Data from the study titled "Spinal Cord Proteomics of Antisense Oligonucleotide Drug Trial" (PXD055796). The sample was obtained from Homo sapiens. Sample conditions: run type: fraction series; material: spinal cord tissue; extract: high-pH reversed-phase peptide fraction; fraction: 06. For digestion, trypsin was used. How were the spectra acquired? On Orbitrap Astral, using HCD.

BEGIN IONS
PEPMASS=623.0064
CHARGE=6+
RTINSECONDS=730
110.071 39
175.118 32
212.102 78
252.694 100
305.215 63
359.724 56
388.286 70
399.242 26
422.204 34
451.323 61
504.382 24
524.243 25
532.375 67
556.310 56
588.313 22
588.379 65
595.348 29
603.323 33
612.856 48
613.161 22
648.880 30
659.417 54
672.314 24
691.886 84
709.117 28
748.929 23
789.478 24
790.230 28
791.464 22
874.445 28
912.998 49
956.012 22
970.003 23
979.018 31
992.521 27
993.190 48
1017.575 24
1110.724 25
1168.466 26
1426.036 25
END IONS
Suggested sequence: K[TMTpro]VADALTNAVAHVDDMPNALSALSDLHAHK[TMTpro], probability 65%; [TMTpro]-KVADALTNAVAHVDDMPNALSALSDLHAHK[TMTpro], probability 20%
Same sequence; the site is what is uncertain.
Source protein: Hemoglobin subunit alpha (HBA1, P69905) | Species: Homo sapiens | Precursor neutral mass: 3731.995 Da
Fragment matches under the best match: y1 at 451.323; y2 at 588.379; y3 at 659.417; y7^2+ at 556.310; y8^2+ at 612.856; y10^2+ at 691.886; b2 at 532.375; b4^2+ at 359.724; b5 at 789.478; b15^2+ at 912.998; b16-NH3^2+ at 970.003; a2 at 504.382; internal PN at 212.102; imm(H) at 110.071; cleaved tag at 305.215